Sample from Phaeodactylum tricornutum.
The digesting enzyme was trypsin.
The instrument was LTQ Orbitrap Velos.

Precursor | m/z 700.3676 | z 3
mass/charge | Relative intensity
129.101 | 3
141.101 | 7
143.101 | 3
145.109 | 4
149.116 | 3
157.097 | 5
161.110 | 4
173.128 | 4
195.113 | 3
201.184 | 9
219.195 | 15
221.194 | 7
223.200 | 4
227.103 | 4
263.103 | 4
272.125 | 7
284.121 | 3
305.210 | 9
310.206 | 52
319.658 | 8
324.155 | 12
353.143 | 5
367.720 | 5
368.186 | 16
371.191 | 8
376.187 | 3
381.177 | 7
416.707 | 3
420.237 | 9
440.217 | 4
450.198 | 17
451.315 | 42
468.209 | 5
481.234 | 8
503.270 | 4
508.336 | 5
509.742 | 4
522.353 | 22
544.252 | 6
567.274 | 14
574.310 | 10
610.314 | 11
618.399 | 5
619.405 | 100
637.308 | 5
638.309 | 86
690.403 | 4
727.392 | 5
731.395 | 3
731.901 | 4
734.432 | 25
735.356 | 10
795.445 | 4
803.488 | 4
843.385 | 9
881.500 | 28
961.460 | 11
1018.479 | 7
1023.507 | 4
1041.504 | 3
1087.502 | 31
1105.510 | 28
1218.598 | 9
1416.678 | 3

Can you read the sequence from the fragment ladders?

The precursor at m/z 700.3676, charge 3+, has a neutral mass of 2098.081 Da.

y series, reading in from the C-terminus, initial value water plus a proton (19.018):
y1 451.315: +432.297 = K(+304.21)
y2 522.353: +71.038 = A
y3 619.405: +97.052 = P
y4 734.432: +115.027 = D
y5 881.500: +147.068 = F
What remains between the final y ion and the whole peptide (MH+)? 1217.59 = an unresolved gap

The b series is read from the N-terminus and starts from a proton (1.007):
b1 420.237: +419.230 = D with the terminal +304.21
b2 567.274: +147.037 = M(+15.99)
b3 638.309: +71.035 = A
b4 735.356: +97.047 = P
b6 961.460: +226.104 = a gap consistent with E + P
b7 1018.479: +57.019 = G
b8 1105.510: +87.031 = S
b9 1218.598: +113.088 = L/I

These singly charged ions give only part of the sequence: [iTRAQ8plex]-DM[Oxidation]AP[226.104]GSLFDPAK[iTRAQ8plex]. I and L are not distinguished.

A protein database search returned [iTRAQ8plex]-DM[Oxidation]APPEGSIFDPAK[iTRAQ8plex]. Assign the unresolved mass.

226.104: PE, 226.095 by calculation
Peptide mass: 2098.087 Da (calculated).

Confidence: 0.99
Peak labels:
mz,ion
195.113,internal PP
227.103,internal PE
263.103,internal FD
284.121,internal PEG
305.210,whole tag
310.206,y3(2+)
324.155,internal PPE
367.720,y4(2+)
376.187,internal IFD
381.177,internal PPEG
420.237,b1
451.315,y1
468.209,internal PPEGS
522.353,y2
567.274,b2
574.310,b3-64
610.314,a3
619.405,y3
638.309,b3
731.395,y11(2+)
731.901,y11(2+)+i
734.432,y4
735.356,b4
881.500,y5
961.460,b6
1018.479,b7
1041.504,b8-64
1087.502,b8-18
1105.510,b8
1218.598,b9